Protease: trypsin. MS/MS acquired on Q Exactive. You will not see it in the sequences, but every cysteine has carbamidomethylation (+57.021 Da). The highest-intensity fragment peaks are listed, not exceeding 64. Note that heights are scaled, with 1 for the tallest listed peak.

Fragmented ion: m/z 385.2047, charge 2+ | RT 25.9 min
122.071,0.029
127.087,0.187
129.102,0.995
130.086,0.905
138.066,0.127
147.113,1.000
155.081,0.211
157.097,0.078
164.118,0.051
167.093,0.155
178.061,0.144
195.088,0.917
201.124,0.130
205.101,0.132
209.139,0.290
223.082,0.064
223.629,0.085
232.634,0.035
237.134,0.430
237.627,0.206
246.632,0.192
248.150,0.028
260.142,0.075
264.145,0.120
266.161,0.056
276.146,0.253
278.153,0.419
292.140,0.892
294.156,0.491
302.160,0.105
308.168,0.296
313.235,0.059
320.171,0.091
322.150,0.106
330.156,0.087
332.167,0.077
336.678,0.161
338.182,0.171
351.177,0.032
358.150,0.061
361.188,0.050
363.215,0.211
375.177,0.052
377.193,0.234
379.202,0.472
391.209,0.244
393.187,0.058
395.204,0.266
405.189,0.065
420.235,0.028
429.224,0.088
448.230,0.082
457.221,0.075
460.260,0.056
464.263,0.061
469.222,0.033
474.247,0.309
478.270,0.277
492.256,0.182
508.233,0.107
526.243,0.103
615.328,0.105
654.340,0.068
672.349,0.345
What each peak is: 147.11 -> y1, 278.15 -> y2, 379.20 -> y3, 478.27 -> y4, 615.33 -> y5, 308.17 -> y5++, 672.35 -> y6, 336.68 -> y6++, 155.08 -> b2, 292.14 -> b3, 391.21 -> b4, 492.26 -> b5, 246.63 -> b5++, 129.10 -> y1-H2O, 130.09 -> y1-NH3, 260.14 -> y2-H2O, 361.19 -> y3-H2O, 460.26 -> y4-H2O, 654.34 -> y6-H2O, 474.25 -> b5-H2O, 237.63 -> b5-H2O++, 127.09 -> a2, 264.15 -> a3, 363.22 -> a4, 464.26 -> a5, 167.09 -> internal GH-CO, 195.09 -> internal GH, 201.12 -> internal VT, 209.14 -> internal HV-CO, 237.13 -> internal HV, 294.16 -> internal GHV, 320.17 -> internal HVT-H2O, 332.17 -> internal VTM, 338.18 -> internal HVT, 395.20 -> internal GHVT, 469.22 -> internal HVTM
Call: PGHVTMK
ID confidence: 99%
Modified residues: none; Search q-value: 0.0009; Precursor neutral mass: 768.395 Da; Termini: one end was not made by the enzyme